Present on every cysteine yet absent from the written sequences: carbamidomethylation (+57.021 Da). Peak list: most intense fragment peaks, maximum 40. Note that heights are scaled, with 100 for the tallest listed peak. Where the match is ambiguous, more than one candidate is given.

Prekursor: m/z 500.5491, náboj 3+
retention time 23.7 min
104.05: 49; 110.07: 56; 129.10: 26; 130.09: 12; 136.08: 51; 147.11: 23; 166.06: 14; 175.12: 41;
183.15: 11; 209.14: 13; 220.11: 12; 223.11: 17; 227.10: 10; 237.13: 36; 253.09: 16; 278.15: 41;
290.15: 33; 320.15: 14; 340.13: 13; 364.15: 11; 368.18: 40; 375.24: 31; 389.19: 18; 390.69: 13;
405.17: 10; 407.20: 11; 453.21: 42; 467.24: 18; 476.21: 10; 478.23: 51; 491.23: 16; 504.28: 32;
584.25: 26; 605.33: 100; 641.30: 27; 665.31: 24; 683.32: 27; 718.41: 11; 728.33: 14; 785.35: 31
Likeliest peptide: LSHDMMGSYAEMK - secure
Chemical formula: C62H98N16O21S3
Explained intensity: 49%
Cleavages seen: 9 of 12
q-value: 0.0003
Order not fixed by the main ion series: L1-D4
Peaks accounted for:
ion	m/z
imm M	104.05
imm H	110.07
y1-H2O	129.10
y1-NH3	130.09
imm Y	136.08
y1	147.11
int HD	253.09
y2	278.15
int SHD	340.13
int YAE	364.15
y3-H2O	389.19
y3	407.20
b4	453.21
y4	478.23
b5	584.25
y5	641.30
y6	728.33
y7	785.35
Looks chimeric with: MVHVSEPLTETVR, 3+, precursor 499.93. Ions: y1 175.12, b3 368.18, y3 375.24, b4 467.24, y4 504.28, y5 605.33, b6 683.32, y6 718.41

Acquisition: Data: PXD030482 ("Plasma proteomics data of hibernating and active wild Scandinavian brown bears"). Taxon: Ursus arctos arctos. Sample details: material: blood plasma (EDTA); extract: 50K MWCO filter permeate. The protein sample was treated with trypsin for digestion. Data were collected with HCD fragmentation on Q Exactive HF.